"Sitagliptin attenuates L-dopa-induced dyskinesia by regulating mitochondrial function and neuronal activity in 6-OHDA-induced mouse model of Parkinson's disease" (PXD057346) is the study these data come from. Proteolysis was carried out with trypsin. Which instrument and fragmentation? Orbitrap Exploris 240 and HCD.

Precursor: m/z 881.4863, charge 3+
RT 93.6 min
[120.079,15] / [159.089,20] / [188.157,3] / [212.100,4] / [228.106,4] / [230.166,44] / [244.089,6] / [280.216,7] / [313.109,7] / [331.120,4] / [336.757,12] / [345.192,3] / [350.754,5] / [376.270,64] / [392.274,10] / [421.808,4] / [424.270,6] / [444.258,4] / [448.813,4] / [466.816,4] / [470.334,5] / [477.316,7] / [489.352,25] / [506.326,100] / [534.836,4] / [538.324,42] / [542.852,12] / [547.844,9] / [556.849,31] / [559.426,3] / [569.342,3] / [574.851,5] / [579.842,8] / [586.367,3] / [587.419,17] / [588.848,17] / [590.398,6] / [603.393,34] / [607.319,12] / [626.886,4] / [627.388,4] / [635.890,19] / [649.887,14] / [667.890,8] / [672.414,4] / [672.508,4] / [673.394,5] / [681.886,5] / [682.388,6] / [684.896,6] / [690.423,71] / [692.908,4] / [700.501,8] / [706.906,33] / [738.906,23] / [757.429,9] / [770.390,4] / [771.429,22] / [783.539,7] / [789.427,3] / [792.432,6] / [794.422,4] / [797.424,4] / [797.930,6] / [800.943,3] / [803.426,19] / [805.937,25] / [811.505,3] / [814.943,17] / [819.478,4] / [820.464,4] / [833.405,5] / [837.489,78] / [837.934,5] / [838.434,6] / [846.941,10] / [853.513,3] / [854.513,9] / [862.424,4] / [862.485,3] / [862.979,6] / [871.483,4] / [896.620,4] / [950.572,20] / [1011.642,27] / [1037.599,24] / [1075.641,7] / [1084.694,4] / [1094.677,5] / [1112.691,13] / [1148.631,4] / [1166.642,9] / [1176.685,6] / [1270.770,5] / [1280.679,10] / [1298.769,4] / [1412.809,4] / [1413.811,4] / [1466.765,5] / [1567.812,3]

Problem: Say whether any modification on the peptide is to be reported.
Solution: Yes. To be listed: a TMT 6/10/11-plex tag on the N-terminus, a TMT 6/10/11-plex tag on K1, oxidation on M3 and a TMT 6/10/11-plex tag on K16.

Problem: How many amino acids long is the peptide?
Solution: The peptide is 16 residues long.

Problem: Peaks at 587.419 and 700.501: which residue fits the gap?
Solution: The observed gap, 113.082, agrees with the residue mass of leucine or isoleucine (L/I), 113.084.

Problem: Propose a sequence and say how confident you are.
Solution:
* [+229.1629]-K[+229.1629]LM[+15.9949]LDTWNESIFSNIK[+229.1629] - high, 99%

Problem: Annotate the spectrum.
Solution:
- 837.489: y5
- 690.423: y4
- 376.270: y1
- 230.166: whole tag
- 538.324: b5^2
- 603.393: y3
- 1011.642: b5-CH4SO
- 489.352: y2
- 1037.599: y7
- 738.906: b8^2
- 950.572: y6
- 159.089: W immonium
- 803.426: b9^2
- 587.419: b1
- 588.848: b6^2
- 120.079: F immonium
- 1112.691: b6-CH4SO
- 846.941: b10^2
- 1280.679: y9
- 1166.642: y8
- 700.501: b2
- 579.842: b6-H2O^2
- 1075.641: b5
- 313.109: internal-NES-H2O
- 783.539: b3-CH4SO
- 424.270: b3^2
- 838.434: b10-NH3^2
- 244.089: internal-NE
- 1176.685: b6
- 682.388: b7^2+i
- 837.934: b10-H2O^2
- 681.886: b7^2
- 350.754: b2^2
- 1466.765: y10
- 673.394: y4-NH3
- 833.405: y12-NH3^2
- 1413.811: b8-CH4SO+i
- 672.508: a2
- 1412.809: b8-CH4SO
- 331.120: internal-NES
- 672.414: y4-H2O
- 1298.769: b7-CH4SO
- 1148.631: y8-H2O
- 794.422: b9-H2O^2
- 820.464: y5-NH3
- 819.478: y5-H2O
- 896.620: b4-CH4SO
- 559.426: a1
- 1567.812: y11
- 586.367: y3-NH3